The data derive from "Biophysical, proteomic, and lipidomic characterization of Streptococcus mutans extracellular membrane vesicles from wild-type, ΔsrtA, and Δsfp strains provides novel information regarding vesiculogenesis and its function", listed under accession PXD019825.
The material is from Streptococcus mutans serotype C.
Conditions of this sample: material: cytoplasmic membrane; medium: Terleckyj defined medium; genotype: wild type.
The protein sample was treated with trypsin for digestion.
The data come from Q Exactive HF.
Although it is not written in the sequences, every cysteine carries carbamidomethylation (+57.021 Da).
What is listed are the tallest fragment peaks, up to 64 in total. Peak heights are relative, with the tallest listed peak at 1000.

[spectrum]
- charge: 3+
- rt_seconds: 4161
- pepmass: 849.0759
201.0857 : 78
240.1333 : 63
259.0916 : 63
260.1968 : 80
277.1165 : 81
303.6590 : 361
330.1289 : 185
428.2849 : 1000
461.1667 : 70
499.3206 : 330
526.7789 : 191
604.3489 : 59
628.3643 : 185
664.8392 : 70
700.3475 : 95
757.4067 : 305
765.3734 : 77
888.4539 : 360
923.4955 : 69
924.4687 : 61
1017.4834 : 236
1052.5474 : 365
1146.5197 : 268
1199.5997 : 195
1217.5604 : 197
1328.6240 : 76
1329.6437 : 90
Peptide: KPAAHVFTAEFEAEEMEEAPAIK - probable
Mods: none | Precursor error: -5.8 ppm | Intensity explained: 89% | From protein: Ribosome hibernation promoting factor (raiA, A0AAX1K1E3) | Residues: 104-126 | Protein's organism: Streptococcus mutans | Measured neutral mass: 2544.206 Da | Stretches of unproven order: K1-V6, F7-A9, P20-A21, I22-K23
Peaks accounted for: 201.0857 int(AE) | 240.1333 int(PAA) | 259.0916 int(EE) | 260.1968 y2 | 277.1165 int(EF) | 330.1289 int(EAE) | 428.2849 y4 | 461.1667 int(AEEM) | 499.3206 y5 | 526.7789 b10(2+) | 604.3489 b6 | 628.3643 y6 | 664.8392 b12(2+) | 700.3475 b13(2+) | 757.4067 y7 | 888.4539 y8 | 923.4955 b9 | 1017.4834 y9 | 1052.5474 b10 | 1146.5197 y10 | 1199.5997 b11 | 1217.5604 y11 | 1328.6240 y12-H2O